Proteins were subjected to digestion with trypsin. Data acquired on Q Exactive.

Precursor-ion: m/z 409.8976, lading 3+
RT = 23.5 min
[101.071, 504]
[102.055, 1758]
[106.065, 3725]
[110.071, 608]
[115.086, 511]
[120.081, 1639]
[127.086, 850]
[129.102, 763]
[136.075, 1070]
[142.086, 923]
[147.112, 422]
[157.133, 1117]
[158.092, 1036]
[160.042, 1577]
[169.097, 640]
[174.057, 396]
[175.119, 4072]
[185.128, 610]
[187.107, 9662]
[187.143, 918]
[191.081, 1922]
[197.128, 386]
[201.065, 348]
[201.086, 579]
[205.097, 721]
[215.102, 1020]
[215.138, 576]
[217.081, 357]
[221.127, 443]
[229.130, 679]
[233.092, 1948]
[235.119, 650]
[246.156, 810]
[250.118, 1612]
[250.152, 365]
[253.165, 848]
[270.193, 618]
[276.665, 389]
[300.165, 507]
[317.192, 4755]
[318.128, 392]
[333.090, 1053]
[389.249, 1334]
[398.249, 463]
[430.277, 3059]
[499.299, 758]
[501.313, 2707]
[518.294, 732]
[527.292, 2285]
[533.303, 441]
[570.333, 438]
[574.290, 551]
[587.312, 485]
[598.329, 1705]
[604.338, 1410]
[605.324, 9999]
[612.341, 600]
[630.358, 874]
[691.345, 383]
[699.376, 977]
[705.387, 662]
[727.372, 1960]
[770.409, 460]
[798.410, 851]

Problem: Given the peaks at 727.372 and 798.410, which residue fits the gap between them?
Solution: Gap: 71.038 | Match: alanine (A) | Residue mass: 71.037

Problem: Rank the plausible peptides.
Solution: LRQEAEALAAR
Est. probability: 0.99

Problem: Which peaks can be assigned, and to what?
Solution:
175.119	y1+
246.156	y2+
317.192	y3+
430.277	y4+
501.313	y5+
630.358	y6+
270.193	b2+
398.249	b3+
527.292	b4+
598.329	b5+
727.372	b6+
798.410	b7+
158.092	y1-NH3+
229.130	y2-NH3+
300.165	y3-NH3+
612.341	y6-H2O+
253.165	b2-NH3+
127.086	b2-NH3++
499.299	a4+
570.333	a5+
699.376	a6+
770.409	a7+
101.071	immonium Q
102.055	immonium E

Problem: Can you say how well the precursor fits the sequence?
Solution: Calc. m/z 409.8983, error -1.8 ppm.

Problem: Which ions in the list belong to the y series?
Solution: y1, y2, y3, y4, y5 and y6.